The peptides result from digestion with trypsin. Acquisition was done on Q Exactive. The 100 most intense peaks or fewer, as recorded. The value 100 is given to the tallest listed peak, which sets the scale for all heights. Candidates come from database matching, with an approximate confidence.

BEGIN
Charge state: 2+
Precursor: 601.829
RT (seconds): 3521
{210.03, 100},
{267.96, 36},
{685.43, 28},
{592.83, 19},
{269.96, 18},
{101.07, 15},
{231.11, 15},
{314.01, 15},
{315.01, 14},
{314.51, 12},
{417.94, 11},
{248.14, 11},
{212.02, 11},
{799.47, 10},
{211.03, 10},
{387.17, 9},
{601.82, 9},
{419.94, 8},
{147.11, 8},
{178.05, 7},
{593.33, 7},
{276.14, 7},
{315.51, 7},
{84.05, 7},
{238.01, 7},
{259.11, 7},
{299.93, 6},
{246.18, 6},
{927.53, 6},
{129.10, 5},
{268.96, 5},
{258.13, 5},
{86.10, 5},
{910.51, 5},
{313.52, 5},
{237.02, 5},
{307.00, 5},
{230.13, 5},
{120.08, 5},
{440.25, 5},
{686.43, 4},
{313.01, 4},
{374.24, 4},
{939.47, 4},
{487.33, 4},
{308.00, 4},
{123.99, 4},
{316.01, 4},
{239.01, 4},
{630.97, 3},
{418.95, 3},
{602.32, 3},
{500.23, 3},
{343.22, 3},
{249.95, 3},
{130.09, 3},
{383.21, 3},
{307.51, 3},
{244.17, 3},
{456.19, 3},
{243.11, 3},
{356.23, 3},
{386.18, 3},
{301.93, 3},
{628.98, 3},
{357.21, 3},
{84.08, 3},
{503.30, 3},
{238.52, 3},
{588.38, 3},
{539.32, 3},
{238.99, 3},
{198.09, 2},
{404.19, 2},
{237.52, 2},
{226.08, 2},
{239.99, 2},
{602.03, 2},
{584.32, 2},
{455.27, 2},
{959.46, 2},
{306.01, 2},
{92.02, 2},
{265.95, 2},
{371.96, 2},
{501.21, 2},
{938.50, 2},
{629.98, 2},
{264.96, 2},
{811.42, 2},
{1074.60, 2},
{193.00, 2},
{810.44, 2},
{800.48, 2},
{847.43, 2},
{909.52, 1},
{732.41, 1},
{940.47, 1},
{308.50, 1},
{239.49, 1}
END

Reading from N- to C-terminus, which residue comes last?
Lysine (K).

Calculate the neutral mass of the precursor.
It is 1201.643 Da, since (m/z − 1.00728) × 2 gives that value.

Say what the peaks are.
imm. Q-NH3 84.05, imm. K-NH3 84.08, imm. L/I 86.10, a1 101.07, imm. F 120.08, y1-H2O 129.10, y1-NH3 130.09, y1 147.11, y2 246.18, a2 248.14, b2-H2O 258.13, b2-NH3 259.11, b2 276.14, y6^2+ 343.22, y3-H2O 356.23, y3-NH3 357.21, y3 374.24, b3-H2O 386.18, b3-NH3 387.17, b3 404.19, int(PTLQ) 440.25, y8-H2O^2+ 455.27, y4 487.33, b4-H2O 500.23, b4-NH3 501.21, int(PTLQV) 539.32, y5 588.38, precursor-H2O^2+ 592.83, precursor-H2O^2+ isotope 593.33, y6 685.43, y6 isotope 686.43, y7 799.47, b7-H2O 811.42, y8-H2O 909.52, y8-NH3 910.51, y8 927.53, b8-H2O 939.47, b8-H2O isotope 940.47, y9 1074.60

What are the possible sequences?
QFQNPTLQVK
P(correct): 99%